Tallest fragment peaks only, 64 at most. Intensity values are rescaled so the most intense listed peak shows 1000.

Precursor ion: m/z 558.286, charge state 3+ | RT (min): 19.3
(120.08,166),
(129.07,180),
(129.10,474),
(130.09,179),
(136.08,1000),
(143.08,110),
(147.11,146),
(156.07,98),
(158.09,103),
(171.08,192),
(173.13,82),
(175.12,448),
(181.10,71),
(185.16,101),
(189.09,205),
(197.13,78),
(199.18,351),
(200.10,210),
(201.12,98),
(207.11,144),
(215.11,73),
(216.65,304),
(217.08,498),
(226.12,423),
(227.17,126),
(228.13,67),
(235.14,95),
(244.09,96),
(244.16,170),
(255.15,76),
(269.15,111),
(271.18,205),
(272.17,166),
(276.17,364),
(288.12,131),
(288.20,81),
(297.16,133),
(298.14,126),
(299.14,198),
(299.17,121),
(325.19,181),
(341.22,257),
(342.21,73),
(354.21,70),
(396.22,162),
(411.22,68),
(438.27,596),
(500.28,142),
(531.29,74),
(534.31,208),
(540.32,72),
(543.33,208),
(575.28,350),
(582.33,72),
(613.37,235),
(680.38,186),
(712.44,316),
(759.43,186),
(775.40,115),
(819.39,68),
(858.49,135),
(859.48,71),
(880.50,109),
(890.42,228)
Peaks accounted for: 175.12 [y1], 272.17 [y2], 543.33 [y5], 680.38 [y6], 880.50 [y8], 217.08 [b2], 288.12 [b3], 158.09 [y1-NH3], 255.15 [y2-NH3], 235.14 [y4-NH3^2], 189.09 [a2], 136.08 [immonium Y]
First choice: TDAYQDVSIHGTLPR
Match confidence: good
Chemical formula: C72H113N21O25; Bond coverage: 7 of 14; Source protein: Breast cancer anti-estrogen resistance protein 3 homolog (Bcar3, Q9QZK2); Observed mass: 1671.836 Da; Residues the ladder does not order: T1-D2, Y4-V7, S8-I9, G11-L13

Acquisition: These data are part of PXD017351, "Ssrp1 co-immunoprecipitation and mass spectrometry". The origin of the sample is Mus musculus. The study asks how the histone H2A/H2B chaperone FACT silences endogenous retroviruses in mouse embryonic stem cells. To find Ssrp1 interaction partners, HA-tagged Ssrp1 was immunoprecipitated from mouse embryonic stem cells and compared with cells expressing the HA tag alone. Recorded for this sample: strain: E14 embryonic stem cells; material: cells; treatment: control: 3HA tag only (empty pCAG-3HA); extract: anti-HA immunoprecipitation. For digestion, trypsin was used. Spectra were recorded on Q Exactive using HCD fragmentation.